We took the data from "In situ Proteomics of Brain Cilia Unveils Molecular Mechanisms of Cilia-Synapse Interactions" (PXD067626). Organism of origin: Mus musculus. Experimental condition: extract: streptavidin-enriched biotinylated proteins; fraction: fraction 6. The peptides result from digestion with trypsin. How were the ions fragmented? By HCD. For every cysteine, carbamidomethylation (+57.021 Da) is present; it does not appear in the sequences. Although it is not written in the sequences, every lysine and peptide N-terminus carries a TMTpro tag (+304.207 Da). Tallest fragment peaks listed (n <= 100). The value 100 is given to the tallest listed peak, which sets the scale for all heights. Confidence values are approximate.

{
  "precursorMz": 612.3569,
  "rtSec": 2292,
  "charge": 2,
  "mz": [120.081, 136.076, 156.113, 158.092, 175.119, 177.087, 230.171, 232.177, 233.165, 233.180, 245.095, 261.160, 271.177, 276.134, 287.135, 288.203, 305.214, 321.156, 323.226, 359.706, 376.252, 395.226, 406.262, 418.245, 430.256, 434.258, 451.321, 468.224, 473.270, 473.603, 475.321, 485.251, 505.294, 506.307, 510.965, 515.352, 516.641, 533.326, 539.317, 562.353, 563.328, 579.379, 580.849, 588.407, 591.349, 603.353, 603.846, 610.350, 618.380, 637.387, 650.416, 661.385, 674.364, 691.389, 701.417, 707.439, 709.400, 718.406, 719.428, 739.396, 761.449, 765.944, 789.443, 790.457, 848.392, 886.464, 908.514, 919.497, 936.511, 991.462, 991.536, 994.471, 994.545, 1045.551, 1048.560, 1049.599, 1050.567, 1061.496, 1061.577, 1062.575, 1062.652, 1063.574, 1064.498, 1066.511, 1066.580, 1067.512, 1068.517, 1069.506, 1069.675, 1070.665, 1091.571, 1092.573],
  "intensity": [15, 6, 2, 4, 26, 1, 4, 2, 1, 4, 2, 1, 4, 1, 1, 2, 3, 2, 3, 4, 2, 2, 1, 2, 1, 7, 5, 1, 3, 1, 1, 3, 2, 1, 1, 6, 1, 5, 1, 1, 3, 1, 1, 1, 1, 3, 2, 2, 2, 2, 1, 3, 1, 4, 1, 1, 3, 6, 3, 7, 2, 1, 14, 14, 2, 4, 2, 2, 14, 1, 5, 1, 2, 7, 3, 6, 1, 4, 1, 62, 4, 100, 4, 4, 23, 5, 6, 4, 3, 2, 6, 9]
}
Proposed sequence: EVQGAFLR, 99%
PTMs: only the fixed ones | Elemental formula: C49[13C]7H91N13[15N]2O15 | Error: -0.2 ppm | Bond coverage: 7 of 7 | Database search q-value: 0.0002 | Organism: Mus musculus | Neutral mass: 1222.699 Da | Order taken from the database: none
Fragment assignments: [(175.119, "y1+"), (120.081, "F immonium"), (790.457, "y7+"), (789.443, "b5+"), (936.511, "b6+"), (434.258, "b1+"), (1049.599, "b7+"), (718.406, "b4+"), (533.326, "b2+"), (158.092, "y1-NH3+"), (271.177, "y2-NH3+"), (691.389, "y6+"), (661.385, "b3+"), (603.353, "precursor-H2O++"), (305.214, "cleaved tag"), (563.328, "y5+"), (418.245, "y3-NH3+"), (761.449, "a5+"), (908.514, "a6+"), (603.846, "precursor-NH3++"), (288.203, "y2+"), (406.262, "a1+"), (506.307, "y4+"), (276.134, "internal GAF"), (674.364, "y6-NH3+")]